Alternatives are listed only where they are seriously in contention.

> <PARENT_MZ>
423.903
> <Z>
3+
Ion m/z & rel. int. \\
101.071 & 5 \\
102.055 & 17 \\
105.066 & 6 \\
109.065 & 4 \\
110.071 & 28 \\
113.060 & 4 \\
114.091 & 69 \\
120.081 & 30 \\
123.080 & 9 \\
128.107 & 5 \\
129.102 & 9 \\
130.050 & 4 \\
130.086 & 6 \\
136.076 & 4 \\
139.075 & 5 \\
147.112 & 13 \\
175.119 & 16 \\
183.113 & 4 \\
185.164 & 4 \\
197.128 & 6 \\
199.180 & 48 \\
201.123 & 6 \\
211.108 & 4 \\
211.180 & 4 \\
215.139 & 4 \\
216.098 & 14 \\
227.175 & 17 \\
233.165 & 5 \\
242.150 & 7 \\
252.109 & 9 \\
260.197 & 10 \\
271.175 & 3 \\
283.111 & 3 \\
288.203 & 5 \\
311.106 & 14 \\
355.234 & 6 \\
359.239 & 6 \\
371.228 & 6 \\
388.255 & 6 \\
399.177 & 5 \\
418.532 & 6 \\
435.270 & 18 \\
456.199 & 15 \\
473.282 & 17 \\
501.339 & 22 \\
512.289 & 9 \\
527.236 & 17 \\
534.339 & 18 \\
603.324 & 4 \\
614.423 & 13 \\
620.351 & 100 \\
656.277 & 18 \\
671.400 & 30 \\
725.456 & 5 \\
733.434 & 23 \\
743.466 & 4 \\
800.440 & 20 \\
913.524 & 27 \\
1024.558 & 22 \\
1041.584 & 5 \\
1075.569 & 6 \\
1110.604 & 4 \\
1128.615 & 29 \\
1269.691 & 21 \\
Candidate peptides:
  HNFGAELLQLK (0.99)
Mods: none; Theoretical neutral mass: 1268.6877 Da; Observed mass: 1268.687 Da
Assigned peaks: imm Q 101.071 | imm E 102.055 | imm H 110.071 | imm F 120.081 | y1-H2O 129.102 | y1-NH3 130.086 | y1 147.112 | b2 252.109 | y2 260.197 | int. LLQ 355.234 | y3-NH3 371.228 | y3 388.255 | b3 399.177 | b4 456.199 | y4 501.339 | b5 527.236 | y5 614.423 | b6 656.277 | y6-H2O 725.456 | y6 743.466 | precursor 1269.691

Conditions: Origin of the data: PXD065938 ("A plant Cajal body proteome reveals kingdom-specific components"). The sample under study is from Nicotiana benthamiana. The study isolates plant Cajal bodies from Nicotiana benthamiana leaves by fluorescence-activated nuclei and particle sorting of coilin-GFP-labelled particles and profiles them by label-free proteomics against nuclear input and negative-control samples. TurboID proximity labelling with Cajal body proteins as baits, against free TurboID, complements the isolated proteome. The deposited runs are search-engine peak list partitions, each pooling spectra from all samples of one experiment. The protease here was trypsin. Fragments with a clear isotope pattern were recalculated as singly charged ions.